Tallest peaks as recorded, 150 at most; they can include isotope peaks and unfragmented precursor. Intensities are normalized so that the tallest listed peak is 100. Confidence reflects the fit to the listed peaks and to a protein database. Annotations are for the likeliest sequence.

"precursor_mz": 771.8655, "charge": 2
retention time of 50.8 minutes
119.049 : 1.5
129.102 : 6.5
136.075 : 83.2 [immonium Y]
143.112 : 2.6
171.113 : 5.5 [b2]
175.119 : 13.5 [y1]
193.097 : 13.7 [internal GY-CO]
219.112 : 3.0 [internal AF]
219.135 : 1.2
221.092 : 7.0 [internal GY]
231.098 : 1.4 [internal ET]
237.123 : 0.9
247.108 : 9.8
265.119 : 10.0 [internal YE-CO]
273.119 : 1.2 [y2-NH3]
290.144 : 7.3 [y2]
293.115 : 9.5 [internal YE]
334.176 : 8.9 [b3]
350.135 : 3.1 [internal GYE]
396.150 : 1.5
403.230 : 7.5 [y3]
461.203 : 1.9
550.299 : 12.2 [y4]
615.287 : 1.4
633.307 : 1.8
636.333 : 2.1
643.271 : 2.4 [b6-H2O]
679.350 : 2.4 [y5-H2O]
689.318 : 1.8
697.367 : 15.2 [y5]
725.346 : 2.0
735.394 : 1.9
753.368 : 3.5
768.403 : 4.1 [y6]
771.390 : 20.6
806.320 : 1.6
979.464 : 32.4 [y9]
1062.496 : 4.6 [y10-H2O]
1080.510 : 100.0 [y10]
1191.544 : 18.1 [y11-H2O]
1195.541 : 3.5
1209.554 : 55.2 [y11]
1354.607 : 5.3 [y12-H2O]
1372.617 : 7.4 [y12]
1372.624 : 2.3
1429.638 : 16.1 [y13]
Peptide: LGYETN[Ammonia-loss]GGAFFLDR
Assignment confidence: 0.75
Neutral mass: 1541.716 Da

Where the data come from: Enzyme: trypsin.